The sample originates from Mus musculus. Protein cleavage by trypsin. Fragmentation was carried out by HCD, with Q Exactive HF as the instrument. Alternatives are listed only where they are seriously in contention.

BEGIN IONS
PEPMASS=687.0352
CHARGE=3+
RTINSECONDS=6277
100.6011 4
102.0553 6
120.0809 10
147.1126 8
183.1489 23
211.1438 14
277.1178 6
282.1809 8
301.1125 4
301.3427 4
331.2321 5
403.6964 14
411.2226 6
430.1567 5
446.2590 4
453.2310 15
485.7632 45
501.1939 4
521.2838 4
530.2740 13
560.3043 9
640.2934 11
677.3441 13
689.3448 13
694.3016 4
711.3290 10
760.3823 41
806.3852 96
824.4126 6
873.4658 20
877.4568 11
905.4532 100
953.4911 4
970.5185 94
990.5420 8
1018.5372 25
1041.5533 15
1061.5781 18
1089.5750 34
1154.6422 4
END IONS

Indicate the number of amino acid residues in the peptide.
18 residues.

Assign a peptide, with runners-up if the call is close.
REMIFEVLAPLAENDAIK
Match confidence: 99%

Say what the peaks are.
imm. E at 102.0553, imm. F at 120.0809, y1 at 147.1126, int(PL-28) at 183.1489, int(PL) at 211.1438, int(FE) at 277.1178, int(LAP) at 282.1809, int(NDA) at 301.1125, y3 at 331.2321, b6^2 at 403.6964, int(PLAE) at 411.2226, int(AEND) at 430.1567, y4 at 446.2590, b7^2 at 453.2310, y9^2 at 485.7632, y10^2 at 521.2838, b4 at 530.2740, y5 at 560.3043, int(PLAEND) at 640.2934, b5 at 677.3441, y6 at 689.3448, y7 at 760.3823, b6 at 806.3852, y8 at 873.4658, a7 at 877.4568, b7 at 905.4532, y9-17 at 953.4911, y9 at 970.5185, a8 at 990.5420, b8 at 1018.5372, y10 at 1041.5533, a9 at 1061.5781, b9 at 1089.5750, y11 at 1154.6422

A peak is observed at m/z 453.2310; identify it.
It is b7^2 at m/z 453.2310: the first 7 residues (REMIFEV), charge 2+.

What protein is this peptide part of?
Rap1 GTPase-GDP dissociation stimulator 1 (Rap1gds1, E9Q912), residues 241 to 258 (shared; other genes: 1).